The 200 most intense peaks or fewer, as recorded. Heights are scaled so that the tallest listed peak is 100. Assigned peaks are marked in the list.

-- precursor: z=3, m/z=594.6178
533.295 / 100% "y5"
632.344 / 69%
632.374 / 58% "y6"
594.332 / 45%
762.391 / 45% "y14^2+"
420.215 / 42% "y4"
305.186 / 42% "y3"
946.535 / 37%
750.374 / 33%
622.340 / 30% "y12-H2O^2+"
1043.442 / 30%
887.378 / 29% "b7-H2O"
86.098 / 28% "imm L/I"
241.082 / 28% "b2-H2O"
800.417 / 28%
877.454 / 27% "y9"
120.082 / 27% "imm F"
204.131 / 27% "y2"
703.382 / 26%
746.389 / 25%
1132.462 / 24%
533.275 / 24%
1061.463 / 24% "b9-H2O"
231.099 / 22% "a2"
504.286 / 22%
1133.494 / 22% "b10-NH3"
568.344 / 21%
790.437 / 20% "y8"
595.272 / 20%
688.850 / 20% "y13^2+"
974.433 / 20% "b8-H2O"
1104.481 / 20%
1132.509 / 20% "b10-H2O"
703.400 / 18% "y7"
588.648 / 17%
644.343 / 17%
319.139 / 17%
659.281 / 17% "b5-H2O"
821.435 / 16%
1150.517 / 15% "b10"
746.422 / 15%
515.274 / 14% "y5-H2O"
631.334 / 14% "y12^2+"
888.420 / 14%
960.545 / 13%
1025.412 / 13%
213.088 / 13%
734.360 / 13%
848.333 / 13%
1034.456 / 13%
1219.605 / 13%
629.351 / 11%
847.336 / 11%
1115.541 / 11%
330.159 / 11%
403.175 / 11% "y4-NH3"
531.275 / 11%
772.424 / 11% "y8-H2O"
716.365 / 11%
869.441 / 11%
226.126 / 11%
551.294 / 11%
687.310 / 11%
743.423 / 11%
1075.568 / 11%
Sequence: EEFDRLDSSAVLDTGK
ID confidence: almost certain
Formula: C75H120N20O30
Calculated monoisotopic mass: 1780.8479 Da
Intensity explained: 49%
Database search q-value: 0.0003
From protein: Leucine-rich PPR motif-containing protein, mitochondrial (LRPPRC, P42704)
Order not fixed by the main ion series: R5-D7, G15-K16

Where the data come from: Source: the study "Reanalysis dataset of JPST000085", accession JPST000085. Taxon: Homo sapiens. Digested with trypsin. MS instrument: TripleTOF 5600.